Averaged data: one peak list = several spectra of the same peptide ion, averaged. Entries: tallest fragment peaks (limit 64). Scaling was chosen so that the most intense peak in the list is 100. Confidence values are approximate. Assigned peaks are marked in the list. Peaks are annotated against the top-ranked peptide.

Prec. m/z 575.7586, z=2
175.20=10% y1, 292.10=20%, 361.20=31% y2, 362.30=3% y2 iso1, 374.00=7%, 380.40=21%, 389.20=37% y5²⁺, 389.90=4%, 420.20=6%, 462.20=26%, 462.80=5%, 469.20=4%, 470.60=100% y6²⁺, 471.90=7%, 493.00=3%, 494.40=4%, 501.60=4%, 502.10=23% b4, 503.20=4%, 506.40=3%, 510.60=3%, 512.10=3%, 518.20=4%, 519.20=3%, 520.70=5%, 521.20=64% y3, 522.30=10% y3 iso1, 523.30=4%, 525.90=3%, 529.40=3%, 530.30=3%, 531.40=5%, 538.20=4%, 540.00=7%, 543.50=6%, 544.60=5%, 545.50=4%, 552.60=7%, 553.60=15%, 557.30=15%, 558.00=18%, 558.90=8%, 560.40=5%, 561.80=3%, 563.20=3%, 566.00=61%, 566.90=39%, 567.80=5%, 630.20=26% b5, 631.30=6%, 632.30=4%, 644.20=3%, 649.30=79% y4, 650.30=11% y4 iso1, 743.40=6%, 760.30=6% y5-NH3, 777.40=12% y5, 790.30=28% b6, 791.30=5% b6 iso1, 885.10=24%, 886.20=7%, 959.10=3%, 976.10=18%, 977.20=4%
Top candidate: Q[Gln->pyro-Glu]VYQQC[Carbamidomethyl]WR
Reliability: near certain
Alternative assignments: none close
Mods: cyclisation to pyroglutamate on Q1 and carbamidomethylation on C6
Cleavages seen: 6 of 7
From protein: CD59 glycoprotein (Cd59, P27274)
Residues: 56-63
Species: Rattus norvegicus
Residues whose order the peaks leave open: Q1-V2

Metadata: The sample originates from Rattus norvegicus. Method used for fragmentation: CID. Low-resolution MS/MS; allow 0.5 m/z on fragment masses.